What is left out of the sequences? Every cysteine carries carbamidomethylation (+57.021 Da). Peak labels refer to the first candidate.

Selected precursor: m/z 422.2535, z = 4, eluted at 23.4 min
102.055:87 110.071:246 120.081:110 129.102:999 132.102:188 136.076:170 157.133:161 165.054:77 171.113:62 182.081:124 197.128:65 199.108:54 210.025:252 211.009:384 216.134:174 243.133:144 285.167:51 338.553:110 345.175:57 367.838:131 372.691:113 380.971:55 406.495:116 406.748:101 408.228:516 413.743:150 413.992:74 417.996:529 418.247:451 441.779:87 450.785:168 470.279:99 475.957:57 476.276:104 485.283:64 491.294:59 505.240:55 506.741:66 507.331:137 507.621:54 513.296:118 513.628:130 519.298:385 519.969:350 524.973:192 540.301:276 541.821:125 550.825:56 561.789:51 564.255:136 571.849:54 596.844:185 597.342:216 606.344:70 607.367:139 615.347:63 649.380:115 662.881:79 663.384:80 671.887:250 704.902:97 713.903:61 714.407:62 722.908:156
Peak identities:
132.102: y1
450.785: y7^2
507.331: y8^2
338.553: y8^3
571.849: y9^2
607.367: y10^2
671.887: y11^2
519.969: y13^3
216.134: b2
649.380: b11^2
475.957: b12^3
243.133: y2-H2O
441.779: y7-H2O^2
662.881: y11-H2O^2
199.108: b2-NH3
417.996: prec-NH3^4
345.175: int. SKE
102.055: Imm-E
418.247: prec-NH3^4+i
663.384: y11-H2O^2+i
Putative peptide: KSKEAEIKRINKEL (prob. 99%)
Chemical formula: C73H132N22O23; Bonds covered: 10 of 13

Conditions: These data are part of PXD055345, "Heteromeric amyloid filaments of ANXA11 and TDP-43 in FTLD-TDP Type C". This sample is of Homo sapiens origin. Conditions of this sample: material: prefrontal cortex, sarkosyl-insoluble filament extract; clinical group: FTLD-TDP type C; extract: sarkosyl-insoluble, chymotrypsin digest; fraction: 3. Peptides were generated by digestion with chymotrypsin. Acquired on Q Exactive Plus with HCD.